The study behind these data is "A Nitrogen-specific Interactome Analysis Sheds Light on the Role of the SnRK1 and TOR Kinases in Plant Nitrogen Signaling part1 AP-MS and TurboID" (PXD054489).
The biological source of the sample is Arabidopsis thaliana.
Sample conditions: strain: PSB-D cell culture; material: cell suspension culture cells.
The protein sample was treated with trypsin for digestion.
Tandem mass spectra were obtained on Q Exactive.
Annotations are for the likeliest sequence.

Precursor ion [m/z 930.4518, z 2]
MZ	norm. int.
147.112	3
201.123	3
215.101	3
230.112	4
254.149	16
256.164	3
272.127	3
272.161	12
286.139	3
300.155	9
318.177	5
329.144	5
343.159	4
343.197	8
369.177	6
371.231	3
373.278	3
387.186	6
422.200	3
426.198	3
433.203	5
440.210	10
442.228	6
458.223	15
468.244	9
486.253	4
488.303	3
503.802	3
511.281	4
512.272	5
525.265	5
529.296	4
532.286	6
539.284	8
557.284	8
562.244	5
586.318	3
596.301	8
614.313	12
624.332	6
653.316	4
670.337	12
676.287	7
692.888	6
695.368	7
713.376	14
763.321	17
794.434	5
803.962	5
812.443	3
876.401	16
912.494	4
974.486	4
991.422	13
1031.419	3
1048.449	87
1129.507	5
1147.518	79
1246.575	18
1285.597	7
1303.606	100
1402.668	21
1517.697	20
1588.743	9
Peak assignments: 147.112 [y1 +K]; 318.177 [y3 +GN]; 433.203 [y4 +D]; 562.244 [y5 +E]; 676.287 [y6 +N]; 763.321 [y7 +S]; 876.401 [y8 +L]; 991.422 [y9 +D]; 1048.449 [y10 +G]; 1147.518 [y11 +V]; 1246.575 [y12 +V]; 1303.606 [y13 +G]; 1402.668 [y14 +V]; 1517.697 [y15 +D]; 1588.743 [y16 +A]; 272.161 [b3 +ASL]; 343.197 [b4 +A]; 458.223 [b5 +D]; 557.284 [b6 +V]; 614.313 [b7 +G]; 713.376 [b8 +V]; 812.443 [b9 +V]; 1031.419 [y10-NH3]; 1129.507 [y11-H2O]; 1285.597 [y13-H2O]; 254.149 [b3-H2O]; 440.210 [b5-H2O]; 539.284 [b6-H2O]; 596.301 [b7-H2O]; 695.368 [b8-H2O]; 794.434 [b9-H2O]; 529.296 [a6]; 586.318 [a7]; 201.123 [internal SL]; 215.101 [internal DV]; 256.164 [internal VGV]; 286.139 [internal ADV]; 300.155 [internal LAD]; 343.159 [internal ADVG]; 387.186 [internal SLAD]
Likeliest peptide: ASLADVGVVGDLSNEDGNK (confidence 0.99)
Mods: none; Chemical formula: C76H126N22O32; Calculated monoisotopic mass: 1858.8908 Da; Error: -1.0 ppm; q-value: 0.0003; Observed mass: 1858.889 Da; Order taken from the database: A1-L3, G17-N18